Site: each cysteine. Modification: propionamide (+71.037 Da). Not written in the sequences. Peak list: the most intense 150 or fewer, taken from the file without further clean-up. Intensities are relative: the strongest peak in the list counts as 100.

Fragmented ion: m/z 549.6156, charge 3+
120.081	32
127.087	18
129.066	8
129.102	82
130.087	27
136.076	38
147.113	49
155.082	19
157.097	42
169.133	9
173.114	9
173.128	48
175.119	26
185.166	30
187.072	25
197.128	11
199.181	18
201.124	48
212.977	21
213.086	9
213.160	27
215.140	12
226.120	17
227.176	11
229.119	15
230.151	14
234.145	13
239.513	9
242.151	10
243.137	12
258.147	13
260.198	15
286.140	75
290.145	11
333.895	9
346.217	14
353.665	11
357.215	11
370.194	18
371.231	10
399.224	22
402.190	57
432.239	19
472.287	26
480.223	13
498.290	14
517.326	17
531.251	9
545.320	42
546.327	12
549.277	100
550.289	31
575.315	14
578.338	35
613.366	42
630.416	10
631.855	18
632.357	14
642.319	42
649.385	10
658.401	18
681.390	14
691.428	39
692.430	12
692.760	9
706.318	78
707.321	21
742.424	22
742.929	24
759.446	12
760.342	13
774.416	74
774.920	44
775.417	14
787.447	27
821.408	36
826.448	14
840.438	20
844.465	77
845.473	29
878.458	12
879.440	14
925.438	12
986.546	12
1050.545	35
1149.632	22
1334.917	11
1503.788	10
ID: RFQLLEGPPETM(+15.99)GR
Confidence: 0.99
Modified residues: oxidation on M12 | Molecular formula: C71H115N21O22S | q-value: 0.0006 | Protein: Rab GDP dissociation inhibitor alpha (GDI1, P21856) | Observed mass: 1645.825 Da
Marked peaks:
mz,ion
175.119,y1
480.223,y4
706.318,y6
353.665,y6 2+
402.190,y7 2+
432.239,b3
545.320,b4
658.401,b5
787.447,b6
844.465,b7
642.319,y6-CH4SO
370.194,y7-CH4SO 2+
925.438,y9-CH4SO
826.448,b7-H2O
575.315,b10-H2O 2+
517.326,a4
120.081,Imm-F
546.327,b4 13C
707.321,y6 13C
845.473,b7 13C

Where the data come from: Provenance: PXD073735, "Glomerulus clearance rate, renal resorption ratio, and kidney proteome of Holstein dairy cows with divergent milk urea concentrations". The sample originates from Bos taurus. Sample conditions: strain: German Holstein; material: kidney cortex and medulla; medium: total mixed ration, 15% crude protein. Proteins were subjected to digestion with trypsin. Measured on Q Exactive HF.